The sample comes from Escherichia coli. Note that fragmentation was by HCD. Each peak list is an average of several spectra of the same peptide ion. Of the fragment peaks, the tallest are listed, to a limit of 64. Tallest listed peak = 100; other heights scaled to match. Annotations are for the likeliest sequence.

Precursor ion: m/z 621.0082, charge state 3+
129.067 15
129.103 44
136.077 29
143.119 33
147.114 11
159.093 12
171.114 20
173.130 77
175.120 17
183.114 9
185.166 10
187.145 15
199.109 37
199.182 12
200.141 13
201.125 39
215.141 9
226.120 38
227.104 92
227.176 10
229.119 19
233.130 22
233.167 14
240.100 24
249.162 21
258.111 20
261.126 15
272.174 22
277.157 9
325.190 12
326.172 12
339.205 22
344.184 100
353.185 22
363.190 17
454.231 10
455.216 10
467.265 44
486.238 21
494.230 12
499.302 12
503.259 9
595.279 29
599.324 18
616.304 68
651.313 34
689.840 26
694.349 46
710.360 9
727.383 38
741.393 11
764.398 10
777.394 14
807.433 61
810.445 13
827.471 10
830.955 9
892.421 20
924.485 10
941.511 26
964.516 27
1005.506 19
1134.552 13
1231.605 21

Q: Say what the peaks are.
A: 147.114 is y1 +K, 363.190 is y3 +SE, 494.230 is y4 +M, 595.279 is y5 +T, 694.349 is y6 +V, 807.433 is y7 +I, 830.955 is y15^2, 201.125 is b2 +SL, 827.471 is b8, 941.511 is b9 +N, 129.103 is y1-18, 183.114 is b2-18, 810.445 is b8-17, 924.485 is b9-17, 173.130 is a2

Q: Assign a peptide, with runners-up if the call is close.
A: SLVDKGLNNIIVTMSEK
Assignment confidence: 99%
Close rivals: none close

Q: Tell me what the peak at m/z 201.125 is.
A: Peak at m/z 201.125, assigned b2: the first 2 residues (SL), charge 1+.

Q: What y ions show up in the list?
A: y1, y3, y4, y5, y6, y7 and y15.

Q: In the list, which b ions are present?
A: b2, b8 and b9.